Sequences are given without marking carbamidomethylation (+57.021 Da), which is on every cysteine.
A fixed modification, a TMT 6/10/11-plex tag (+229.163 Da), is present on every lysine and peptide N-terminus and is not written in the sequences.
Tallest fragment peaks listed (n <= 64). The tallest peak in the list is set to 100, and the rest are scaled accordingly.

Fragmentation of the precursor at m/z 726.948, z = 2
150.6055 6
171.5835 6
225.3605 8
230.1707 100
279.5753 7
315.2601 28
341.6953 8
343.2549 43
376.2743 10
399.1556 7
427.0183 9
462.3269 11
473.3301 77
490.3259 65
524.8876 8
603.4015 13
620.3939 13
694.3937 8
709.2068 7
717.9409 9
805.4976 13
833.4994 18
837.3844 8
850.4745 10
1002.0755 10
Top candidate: LFITEFPK (prob. 99%)
Molecular formula: C66[13C]8H115N11[15N]2O16
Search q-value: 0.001
Taxon: Homo sapiens
Peak assignments:
whole tag 230.1707
a1 315.2601
b1 343.2549
y1 376.2743
a2 462.3269
y2 473.3301
b2 490.3259
b3 603.4015
y3 620.3939
precursor-H2O++ 717.9409
a5 805.4976
b5 833.4994
y5 850.4745

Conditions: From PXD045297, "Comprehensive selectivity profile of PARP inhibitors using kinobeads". The sample was taken from Homo sapiens. Protease: trypsin.